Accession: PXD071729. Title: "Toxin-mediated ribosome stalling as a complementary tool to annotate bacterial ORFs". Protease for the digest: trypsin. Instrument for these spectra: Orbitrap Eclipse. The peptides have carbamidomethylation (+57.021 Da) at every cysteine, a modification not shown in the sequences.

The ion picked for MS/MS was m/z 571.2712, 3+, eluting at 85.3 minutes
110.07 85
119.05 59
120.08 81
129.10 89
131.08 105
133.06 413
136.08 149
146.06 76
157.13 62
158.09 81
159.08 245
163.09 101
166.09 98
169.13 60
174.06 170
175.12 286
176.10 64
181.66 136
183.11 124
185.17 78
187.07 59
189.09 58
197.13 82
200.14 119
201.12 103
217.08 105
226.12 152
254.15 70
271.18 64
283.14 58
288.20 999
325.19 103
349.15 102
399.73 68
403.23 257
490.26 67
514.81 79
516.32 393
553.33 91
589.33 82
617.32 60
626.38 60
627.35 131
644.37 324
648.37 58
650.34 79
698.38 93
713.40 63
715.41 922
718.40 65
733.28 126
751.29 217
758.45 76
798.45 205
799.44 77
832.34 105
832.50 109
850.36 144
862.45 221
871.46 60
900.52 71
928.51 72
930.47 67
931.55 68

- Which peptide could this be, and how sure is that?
  - TGW(+3.99)SEADVM(+15.99)AQIDLR (fairly high)

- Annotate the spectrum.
  131.08 → a2+
158.09 → y1-NH3+
159.08 → b2+
175.12 → y1+
187.07 → int. AD
189.09 → int. SE-CO
217.08 → int. SE
271.18 → y2-NH3+
288.20 → y2+
349.15 → b3+
403.23 → y3+
516.32 → y4+
627.35 → y5-NH3+
644.37 → y5+
698.38 → y6-NH3+
715.41 → y6+
733.28 → b7-H2O+
751.29 → b7+
798.45 → y7-CH4SO+
850.36 → b8+
862.45 → y7+

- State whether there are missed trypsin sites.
  None present.

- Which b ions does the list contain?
  b2, b3, b7 and b8.

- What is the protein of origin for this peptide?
  Adenosine kinase (adoK, P9WID5), residues 206 to 220.